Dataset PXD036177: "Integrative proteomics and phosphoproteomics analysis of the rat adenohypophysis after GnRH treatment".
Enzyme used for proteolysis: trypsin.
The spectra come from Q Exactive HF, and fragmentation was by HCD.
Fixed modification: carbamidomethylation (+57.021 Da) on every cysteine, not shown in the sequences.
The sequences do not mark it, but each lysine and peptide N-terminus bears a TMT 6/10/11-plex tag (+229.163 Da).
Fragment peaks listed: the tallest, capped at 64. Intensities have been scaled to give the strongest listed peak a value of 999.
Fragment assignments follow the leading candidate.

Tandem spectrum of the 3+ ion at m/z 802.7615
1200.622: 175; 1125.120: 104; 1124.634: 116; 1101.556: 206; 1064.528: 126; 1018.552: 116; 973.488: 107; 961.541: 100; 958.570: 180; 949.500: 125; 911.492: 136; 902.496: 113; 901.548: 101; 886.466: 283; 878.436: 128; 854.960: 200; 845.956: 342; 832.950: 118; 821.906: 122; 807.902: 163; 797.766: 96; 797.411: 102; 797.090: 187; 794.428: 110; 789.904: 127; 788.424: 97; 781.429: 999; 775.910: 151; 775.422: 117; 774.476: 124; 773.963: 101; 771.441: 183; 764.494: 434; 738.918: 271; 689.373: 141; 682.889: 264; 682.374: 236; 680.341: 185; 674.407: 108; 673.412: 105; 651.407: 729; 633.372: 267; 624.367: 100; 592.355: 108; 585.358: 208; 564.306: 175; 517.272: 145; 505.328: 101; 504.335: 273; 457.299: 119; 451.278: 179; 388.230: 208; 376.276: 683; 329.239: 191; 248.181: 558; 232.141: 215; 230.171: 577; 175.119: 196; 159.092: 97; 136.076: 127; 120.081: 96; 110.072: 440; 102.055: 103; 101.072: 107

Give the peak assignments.
376.276 [y1 +K]; 504.335 [y2 +Q]; 651.407 [y3 +F]; 764.494 [y4 +L]; 901.548 [y5 +H]; 451.278 [y5²⁺]; 958.570 [y6 +G]; 329.239 [b1 +V]; 457.299 [b2 +Q]; 585.358 [b3 +Q]; 771.441 [b4 +W]; 886.466 [b5 +D]; 973.488 [b6 +S]; 1101.556 [b7 +Q]; 1200.622 [b8 +V]; 821.906 [b12²⁺]; 878.436 [b13²⁺ +L]; 781.429 [prec-CH4SO³⁺]; 797.090 [prec-NH3³⁺]; 101.072 [immonium Q]; 110.072 [immonium H]; 120.081 [immonium F]; 159.092 [immonium W]; 230.171 [cleaved tag]

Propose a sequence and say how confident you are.
VQQWDSQVTM[Oxidation]GHLFQK (prob. 99%)

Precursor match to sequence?
m/z (calc) = 802.7595; error = +2.5 ppm.

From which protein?
Active breakpoint cluster region-related protein (Abr, A0A0G2JTR4), residues 161 to 176.

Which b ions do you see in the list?
b1, b2, b3, b4, b5, b6, b7, b8, b12 and b13.